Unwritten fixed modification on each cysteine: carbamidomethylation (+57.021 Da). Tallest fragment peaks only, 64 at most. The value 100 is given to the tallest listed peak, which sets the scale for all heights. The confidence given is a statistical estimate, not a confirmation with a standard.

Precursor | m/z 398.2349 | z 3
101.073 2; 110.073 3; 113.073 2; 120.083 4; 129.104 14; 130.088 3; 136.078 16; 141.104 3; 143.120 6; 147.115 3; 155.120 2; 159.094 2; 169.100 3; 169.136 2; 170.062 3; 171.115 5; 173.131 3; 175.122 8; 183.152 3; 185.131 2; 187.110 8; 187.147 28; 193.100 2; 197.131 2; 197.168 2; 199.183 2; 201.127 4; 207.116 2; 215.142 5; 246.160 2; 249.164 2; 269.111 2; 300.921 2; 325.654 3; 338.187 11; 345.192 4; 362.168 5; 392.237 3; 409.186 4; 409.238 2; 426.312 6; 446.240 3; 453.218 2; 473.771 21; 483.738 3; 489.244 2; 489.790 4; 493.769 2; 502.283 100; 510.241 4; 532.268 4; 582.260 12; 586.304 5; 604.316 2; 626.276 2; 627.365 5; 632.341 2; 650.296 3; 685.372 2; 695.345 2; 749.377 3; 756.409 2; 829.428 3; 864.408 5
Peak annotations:
169.136: b3-H2O(2+)
175.122: y1
325.654: y6-H2O(2+)
409.186: y3
426.312: b4
510.241: y4
650.296: y6-H2O
Putative IDs:
#1 KIIAVGTTSM[+15.9949]R (prob. 90%)
Modifications: oxidation on M10
Mass error: +15.3 ppm
Intensity explained: 8%
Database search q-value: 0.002
Protein match: S-adenosylmethionine:tRNA ribosyltransferase-isomerase (queA, A0A1D2KIQ1)
Protein positions: 248-258

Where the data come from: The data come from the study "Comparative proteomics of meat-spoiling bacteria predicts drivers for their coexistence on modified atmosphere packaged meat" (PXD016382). For digestion, trypsin was used. Acquired on Q Exactive HF-X with HCD.